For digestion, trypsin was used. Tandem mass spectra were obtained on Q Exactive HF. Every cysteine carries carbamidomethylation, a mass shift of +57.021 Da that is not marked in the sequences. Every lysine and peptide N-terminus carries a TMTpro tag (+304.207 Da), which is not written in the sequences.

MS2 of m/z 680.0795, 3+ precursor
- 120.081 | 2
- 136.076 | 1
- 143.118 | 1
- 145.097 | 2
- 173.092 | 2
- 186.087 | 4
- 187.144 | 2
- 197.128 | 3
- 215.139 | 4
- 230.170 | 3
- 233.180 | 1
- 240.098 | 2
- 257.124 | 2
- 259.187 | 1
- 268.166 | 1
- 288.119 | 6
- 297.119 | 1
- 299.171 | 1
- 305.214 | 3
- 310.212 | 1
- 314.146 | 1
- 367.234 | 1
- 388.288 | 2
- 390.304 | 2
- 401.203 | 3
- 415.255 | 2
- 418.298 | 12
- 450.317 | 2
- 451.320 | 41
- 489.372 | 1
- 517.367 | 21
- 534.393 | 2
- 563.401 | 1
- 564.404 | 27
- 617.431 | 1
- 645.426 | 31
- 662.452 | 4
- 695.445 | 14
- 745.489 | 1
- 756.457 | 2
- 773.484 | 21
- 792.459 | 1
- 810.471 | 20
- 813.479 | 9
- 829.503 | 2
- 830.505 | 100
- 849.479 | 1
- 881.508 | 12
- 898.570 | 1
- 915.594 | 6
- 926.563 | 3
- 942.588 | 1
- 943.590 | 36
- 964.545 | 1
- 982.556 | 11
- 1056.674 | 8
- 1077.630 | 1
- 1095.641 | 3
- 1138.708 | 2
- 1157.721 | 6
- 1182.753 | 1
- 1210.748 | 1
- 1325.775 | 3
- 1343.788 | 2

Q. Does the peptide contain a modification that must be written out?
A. Nope.

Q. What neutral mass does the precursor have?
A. Using (m/z − 1.00728) × 3, the mass is 2037.217 Da.

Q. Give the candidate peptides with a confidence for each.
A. LVQQGLLTADMLK
Assignment confidence: very strong, 99%
Competing matches: n/a

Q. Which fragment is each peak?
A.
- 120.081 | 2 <?>
- 136.076 | 1 <?>
- 143.118 | 1 <?>
- 145.097 | 2 <int. TA-28>
- 173.092 | 2 <int. TA>
- 186.087 | 4 <int. QG>
- 187.144 | 2 <int. LT-28>
- 197.128 | 3 <int. LT-18>
- 215.139 | 4 <int. LT>
- 230.170 | 3 <?>
- 233.180 | 1 <?>
- 240.098 | 2 <?>
- 257.124 | 2 <int. QQ>
- 259.187 | 1 <?>
- 268.166 | 1 <?>
- 288.119 | 6 <int. TAD>
- 297.119 | 1 <?>
- 299.171 | 1 <int. QGL>
- 305.214 | 3 <cleaved tag>
- 310.212 | 1 <?>
- 314.146 | 1 <int. QQG>
- 367.234 | 1 <?>
- 388.288 | 2 <?>
- 390.304 | 2 <a1>
- 401.203 | 3 <int. LTAD>
- 415.255 | 2 <?>
- 418.298 | 12 <b1>
- 450.317 | 2 <?>
- 451.320 | 41 <y1>
- 489.372 | 1 <a2>
- 517.367 | 21 <b2>
- 534.393 | 2 <?>
- 563.401 | 1 <?>
- 564.404 | 27 <y2>
- 617.431 | 1 <a3>
- 645.426 | 31 <b3>
- 662.452 | 4 <?>
- 695.445 | 14 <y3>
- 745.489 | 1 <a4>
- 756.457 | 2 <b4-17>
- 773.484 | 21 <b4>
- 792.459 | 1 <y4-18>
- 810.471 | 20 <y4>
- 813.479 | 9 <b5-17>
- 829.503 | 2 <?>
- 830.505 | 100 <b5>
- 849.479 | 1 <?>
- 881.508 | 12 <y5>
- 898.570 | 1 <?>
- 915.594 | 6 <a6>
- 926.563 | 3 <b6-17>
- 942.588 | 1 <?>
- 943.590 | 36 <b6>
- 964.545 | 1 <y6-18>
- 982.556 | 11 <y6>
- 1056.674 | 8 <b7>
- 1077.630 | 1 <y7-18>
- 1095.641 | 3 <y7>
- 1138.708 | 2 <?>
- 1157.721 | 6 <b8>
- 1182.753 | 1 <?>
- 1210.748 | 1 <b9-18>
- 1325.775 | 3 <b10-18>
- 1343.788 | 2 <b10>